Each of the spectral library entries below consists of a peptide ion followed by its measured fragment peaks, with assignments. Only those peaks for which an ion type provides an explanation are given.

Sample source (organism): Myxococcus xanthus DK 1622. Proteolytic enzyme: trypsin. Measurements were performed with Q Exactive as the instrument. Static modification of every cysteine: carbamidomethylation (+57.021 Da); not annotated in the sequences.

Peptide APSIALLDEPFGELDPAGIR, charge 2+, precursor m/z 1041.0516
BEGIN PEAKS
167.082, 5 "internal-PS-18"
169.097, 7 "b2"
171.113, 2 "internal-GI"
173.128, 3 "internal-SI-28"
175.119, 15 "y1"
185.092, 7 "internal-PS"
185.129, 6 "internal-IA"
201.123, 3 "internal-SI"
228.134, 3 "a3"
238.118, 9 "b3-18"
256.129, 15 "b3"
280.166, 11 "internal-PSI-18"
298.176, 7 "internal-PSI"
298.212, 6 "internal-IAL"
341.217, 11 "a4"
345.224, 3 "y3"
351.201, 11 "b4-18"
369.213, 20 "b4"
412.255, 8 "a5"
422.238, 6 "b5-18"
440.252, 14 "b5"
482.295, 10 "internal-PSIAL"
513.315, 100 "y5"
525.342, 10 "a6"
535.325, 10 "b6-18"
553.336, 13 "b6"
595.380, 3 "internal-PSIALL"
628.343, 6 "y6"
666.421, 2 "b7"
781.445, 8 "b8"
910.484, 3 "b9"
927.488, 6 "y9"
1074.562, 3 "y10"
1171.610, 58 "y11"
1282.644, 5 "y12-18"
1300.658, 21 "y12"
1415.681, 40 "y13"
1528.767, 26 "y14"
1641.855, 16 "y15"
1712.882, 12 "y16"
END PEAKS
Posterior probability: 99%

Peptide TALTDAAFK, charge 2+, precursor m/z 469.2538
BEGIN PEAKS
74.061, 31 "a1"
84.081, 6 "immonium K-17"
86.097, 70 "immonium L/I"
120.081, 8 "immonium F"
129.102, 10 "y1-18"
130.086, 3 "y1-17"
145.097, 100 "a2"
147.113, 7 "y1"
155.082, 2 "b2-18"
157.134, 5 "internal-AL-28"
173.092, 60 "b2"
185.129, 3 "internal-AL"
187.144, 4 "internal-LT-28"
215.140, 5 "internal-LT"
217.082, 2 "internal-TD"
258.109, 4 "internal-DAA"
276.172, 2 "y2-18"
286.176, 3 "b3"
288.119, 5 "internal-TDA"
294.181, 16 "y2"
330.167, 2 "internal-LTD"
359.156, 8 "internal-TDAA"
365.218, 7 "y3"
409.722, 2 "y8-18^2+"
436.256, 10 "y4"
460.737, 6 "parent-17^2+"
551.283, 9 "y5"
652.330, 26 "y6"
747.405, 3 "y7-18"
765.413, 28 "y7"
836.452, 6 "y8"
END PEAKS
Posterior probability: 99%

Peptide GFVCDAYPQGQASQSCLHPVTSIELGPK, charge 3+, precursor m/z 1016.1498
BEGIN PEAKS
226.119, 5 "internal-PQ"
244.166, 5 "y2"
276.064, 7 "internal-CD"
301.187, 12 "y3"
304.165, 10 "b3"
347.102, 17 "internal-CDA"
375.133, 6 "internal-VCD"
411.199, 5 "internal-PQGQ"
414.271, 11 "y4"
446.170, 2 "internal-VCDA"
482.233, 3 "internal-PQGQA"
510.166, 6 "internal-CDAY"
543.314, 2 "y5"
561.216, 3 "b5-18"
622.263, 5 "a6"
632.247, 2 "b6-18"
650.264, 10 "b6"
743.422, 4 "y7"
785.328, 5 "a7"
795.321, 4 "b7-18"
813.326, 9 "b7"
844.476, 6 "y8"
876.951, 5 "y16^2+"
912.470, 5 "y17^2+"
1005.013, 16 "y19^2+"
1040.598, 38 "y10"
1060.527, 6 "y20-17^2+"
1069.042, 2 "y20^2+"
1108.560, 7 "y21-18^2+"
1117.565, 100 "y21^2+"
1177.651, 7 "y11"
1199.096, 11 "y22^2+"
1292.122, 4 "y24^2+"
1372.161, 2 "y25^2+"
1450.772, 4 "y13"
1537.794, 5 "y14"
1752.878, 5 "y16"
1823.924, 2 "y17"
END PEAKS
Posterior probability: 99%

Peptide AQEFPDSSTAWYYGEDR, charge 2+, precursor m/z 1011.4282
BEGIN PEAKS
172.108, 3 "a2"
175.119, 16 "y1"
183.077, 24 "b2-17"
185.092, 1 "internal-PD-28"
200.103, 81 "b2"
213.087, 7 "internal-PD"
230.114, 1 "internal-QE-28"
249.124, 5 "internal-EF-28"
258.108, 6 "internal-QE"
277.118, 2 "internal-EF"
282.108, 1 "internal-PDS-18"
290.146, 8 "y2"
300.119, 7 "internal-PDS"
301.150, 2 "a3"
311.132, 1 "b3-18"
312.119, 9 "b3-17"
329.146, 65 "b3"
360.155, 2 "internal-FPD"
405.176, 5 "internal-QEF"
448.221, 7 "a4"
459.188, 5 "b4-17"
476.211, 21 "b4"
559.237, 2 "internal-PDSSTA"
622.249, 1 "y5-17"
639.274, 17 "y5"
773.827, 10 "y13^2+"
785.314, 1 "y6-17"
802.339, 21 "y6"
847.359, 2 "y14^2+"
988.418, 16 "y7"
1059.444, 12 "y8"
1160.497, 12 "y9"
1247.540, 10 "y10"
1334.565, 23 "y11"
1449.587, 11 "y12"
1528.626, 5 "b13-18"
1546.645, 100 "b13"
1693.715, 10 "y14"
1822.743, 9 "y15"
END PEAKS
Posterior probability: 99%

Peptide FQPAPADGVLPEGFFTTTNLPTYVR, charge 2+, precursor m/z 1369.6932
BEGIN PEAKS
259.108, 9 "b2-17"
266.151, 4 "internal-PAP"
272.124, 4 "internal-DGV"
276.134, 43 "b2"
284.124, 10 "internal-PAD"
337.186, 13 "internal-PAPA"
341.147, 5 "internal-PADG"
373.188, 5 "b3"
440.213, 18 "internal-PADGV"
444.224, 10 "b4"
452.212, 17 "internal-PAPAD"
509.238, 3 "internal-PAPADG"
553.298, 24 "internal-PADGVL"
635.352, 32 "y5"
721.390, 15 "y12-18^2+"
748.437, 4 "y6"
963.531, 3 "y8"
996.502, 8 "b10"
1064.577, 8 "y9"
1148.091, 17 "y21^2+"
1165.630, 5 "y10"
1232.145, 18 "y23^2+"
1312.702, 9 "y11"
1516.779, 17 "y13"
1725.864, 4 "y15-17"
1742.877, 100 "y15"
1855.944, 22 "y16"
2012.071, 23 "y18"
2127.042, 16 "y19"
2295.186, 14 "y21"
2463.268, 3 "y23"
END PEAKS
Posterior probability: 99%